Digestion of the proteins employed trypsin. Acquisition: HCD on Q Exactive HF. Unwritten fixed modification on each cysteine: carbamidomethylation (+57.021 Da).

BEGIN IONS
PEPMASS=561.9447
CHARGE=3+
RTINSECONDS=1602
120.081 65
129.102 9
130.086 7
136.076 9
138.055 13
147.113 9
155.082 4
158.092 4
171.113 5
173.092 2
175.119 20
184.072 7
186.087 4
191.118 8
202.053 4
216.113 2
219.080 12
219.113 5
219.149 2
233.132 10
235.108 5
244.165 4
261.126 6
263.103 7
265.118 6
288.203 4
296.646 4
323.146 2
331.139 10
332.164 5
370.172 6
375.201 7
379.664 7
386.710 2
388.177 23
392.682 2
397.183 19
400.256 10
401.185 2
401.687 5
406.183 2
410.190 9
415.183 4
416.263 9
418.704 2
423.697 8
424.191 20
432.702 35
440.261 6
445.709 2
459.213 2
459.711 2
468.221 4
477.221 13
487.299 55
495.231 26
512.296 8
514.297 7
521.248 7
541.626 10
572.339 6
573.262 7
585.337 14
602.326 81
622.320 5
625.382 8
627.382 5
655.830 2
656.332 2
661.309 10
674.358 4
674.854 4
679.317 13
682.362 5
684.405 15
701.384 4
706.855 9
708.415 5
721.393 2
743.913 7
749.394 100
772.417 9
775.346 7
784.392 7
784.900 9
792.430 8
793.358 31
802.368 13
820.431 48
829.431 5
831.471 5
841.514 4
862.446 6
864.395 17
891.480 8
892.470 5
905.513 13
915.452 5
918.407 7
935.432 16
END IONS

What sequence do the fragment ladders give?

Since the precursor at m/z 561.9447 has charge 3+, its neutral mass is 1682.812 Da.

The y ions, taken from the C-terminus, build up from water plus a proton (19.018):
y1 175.119: +156.101 = R
y2 288.203: +113.084 = L/I
y3 416.263: +128.060 = Q
y4 487.299: +71.036 = A
y5 602.326: +115.027 = D
y6 749.394: +147.068 = F
y7 820.431: +71.037 = A
What is left from the last y ion to MH+: 863.39 = an unassigned stretch

From a start of one proton (1.007), the b ions read from the N-terminal end:
b 186.087: +185.080 = a gap (could be A + N, or G + Q, in either order)
b 323.146: +137.059 = H
b 424.191: +101.045 = T
b 495.231: +71.040 = A
b 679.317: +184.086 = a gap (could be P + S, in either order)
b 793.358: +114.041 = N
b 864.395: +71.037 = A
b 935.432: +71.037 = A

Result: <gap 185.080>HTA<gap 184.086>NAAFDAQLR, incomplete where a mass is shown. I and L are not distinguished.

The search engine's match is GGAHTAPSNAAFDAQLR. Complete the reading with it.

- GGA: calculated 185.080, observed 185.080
- PS: calculated 184.085, observed 184.086
Whole peptide: calculated 1682.812 Da, measured 1682.812.

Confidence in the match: very high, 99%
Ions assigned:
| m/z | ion |
|---|---|
| 120.081 | imm F |
| 155.082 | int(TA-18) |
| 158.092 | a3 |
| 173.092 | int(TA) |
| 175.119 | y1 |
| 186.087 | b3 |
| 191.118 | int(AF-28) |
| 219.113 | int(AF) |
| 235.108 | int(FD-28) |
| 263.103 | int(FD) |
| 288.203 | y2 |
| 296.646 | b7^2 |
| 323.146 | b4 |
| 370.172 | int(APSN) |
| 375.201 | y6^2 |
| 388.177 | b9-18^2 |
| 397.183 | b9^2 |
| 406.183 | b5-18 |
| 416.263 | y3 |
| 423.697 | b10-18^2 |
| 424.191 | b5 |
| 432.702 | b10^2 |
| 459.213 | b11-18^2 |
| 459.711 | b11-17^2 |
| 468.221 | b11^2 |
| 477.221 | b6-18 |
| 487.299 | y4 |
| 495.231 | b6 |
| 602.326 | y5 |
| 661.309 | b8-18 |
| 679.317 | b8 |
| 749.394 | y6 |
| 775.346 | b9-18 |
| 793.358 | b9 |
| 820.431 | y7 |
| 864.395 | b10 |
| 918.407 | b11-17 |
| 935.432 | b11 |